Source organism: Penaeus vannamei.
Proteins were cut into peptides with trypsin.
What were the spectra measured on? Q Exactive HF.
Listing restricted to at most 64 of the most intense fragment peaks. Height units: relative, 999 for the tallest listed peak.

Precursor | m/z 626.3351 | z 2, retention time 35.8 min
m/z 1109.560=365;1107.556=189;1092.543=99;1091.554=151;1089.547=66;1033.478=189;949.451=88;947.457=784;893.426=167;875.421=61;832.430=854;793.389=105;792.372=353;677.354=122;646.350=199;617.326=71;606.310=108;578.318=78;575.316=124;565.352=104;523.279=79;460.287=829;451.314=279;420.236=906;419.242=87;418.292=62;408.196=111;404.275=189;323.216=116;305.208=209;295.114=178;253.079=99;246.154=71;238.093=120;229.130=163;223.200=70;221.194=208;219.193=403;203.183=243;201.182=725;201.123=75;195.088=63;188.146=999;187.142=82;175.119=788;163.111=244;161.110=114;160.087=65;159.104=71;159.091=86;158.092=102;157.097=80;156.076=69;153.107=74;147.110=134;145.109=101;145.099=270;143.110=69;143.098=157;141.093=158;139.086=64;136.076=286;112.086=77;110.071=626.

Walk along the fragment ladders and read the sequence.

The neutral mass of the precursor (m/z 626.3351, 2+) is 1250.656 Da.

From a start of water plus a proton (19.018), the y ions read from the C-terminal end:
y1 175.119: +156.101 = R
y2 246.154: +71.035 = A
y4 460.287: +214.133 = a gap that may be L/I + T (this step gives no order)
y5 575.316: +115.029 = D
y6 646.350: +71.034 = A
y7 832.430: +186.080 = W
From: last y ion; to: whole peptide (MH+); difference: 419.23 = D with the terminal +304.21

b series, N-terminal end first, starting from the mass of a proton (1.007):
b1 420.236: +419.229 = D with the terminal +304.21
b2 606.310: +186.074 = W
b3 677.354: +71.044 = A
b4 792.372: +115.018 = D
b5 893.426: +101.054 = T
Subtract the last b ion from the whole peptide (MH+, less water): 340.23 = an open gap

b 893.426 plus y 246.154 differs from the neutral mass plus two protons by 113.09 = L/I

Calculated mass 1250.656 Da; matched peptide [+304.2054]-DWADTIAR. Caveat: nothing in these steps tells L from I.

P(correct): 0.99
Matched peaks: [(112.086, "imm R-NH3"), (158.092, "y1-NH3+"), (159.091, "imm W"), (175.119, "y1+"), (229.130, "y2-NH3+"), (246.154, "y2+"), (420.236, "b1+"), (460.287, "y4+"), (575.316, "y5+"), (578.318, "a2+"), (606.310, "b2+"), (617.326, "parent-H2O++"), (646.350, "y6+"), (677.354, "b3+"), (792.372, "b4+"), (832.430, "y7+"), (875.421, "b5-H2O+"), (893.426, "b5+")]